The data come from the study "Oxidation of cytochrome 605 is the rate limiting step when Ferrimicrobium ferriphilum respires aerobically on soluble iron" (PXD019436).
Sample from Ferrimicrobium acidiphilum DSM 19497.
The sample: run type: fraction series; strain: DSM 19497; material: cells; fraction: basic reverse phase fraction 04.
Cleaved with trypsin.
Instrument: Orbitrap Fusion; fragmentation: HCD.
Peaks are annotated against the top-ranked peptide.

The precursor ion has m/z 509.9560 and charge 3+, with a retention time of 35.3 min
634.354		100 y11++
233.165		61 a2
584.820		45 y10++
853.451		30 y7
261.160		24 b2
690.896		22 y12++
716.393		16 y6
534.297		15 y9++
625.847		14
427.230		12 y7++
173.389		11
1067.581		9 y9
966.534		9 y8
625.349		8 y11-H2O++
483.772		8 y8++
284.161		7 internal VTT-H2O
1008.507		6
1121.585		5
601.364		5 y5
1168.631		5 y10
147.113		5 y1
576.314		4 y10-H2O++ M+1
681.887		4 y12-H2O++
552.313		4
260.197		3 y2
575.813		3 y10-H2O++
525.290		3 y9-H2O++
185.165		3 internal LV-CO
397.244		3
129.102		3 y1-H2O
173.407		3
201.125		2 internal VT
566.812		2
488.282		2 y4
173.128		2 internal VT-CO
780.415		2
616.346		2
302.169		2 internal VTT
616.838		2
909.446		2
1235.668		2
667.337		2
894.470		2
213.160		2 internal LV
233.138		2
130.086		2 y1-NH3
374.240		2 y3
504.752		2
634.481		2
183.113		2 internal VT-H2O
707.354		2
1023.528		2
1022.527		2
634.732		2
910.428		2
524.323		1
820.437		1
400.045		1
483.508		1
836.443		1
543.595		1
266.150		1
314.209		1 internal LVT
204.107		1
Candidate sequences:
1. FLVTTLHDLNNLK (confidence 0.99)
Chemical formula: C70H114N18O20
Precursor error: +0.3 ppm
Intensity explained: 83%
Bond coverage: 12 of 12
Order not shown by the fragments: none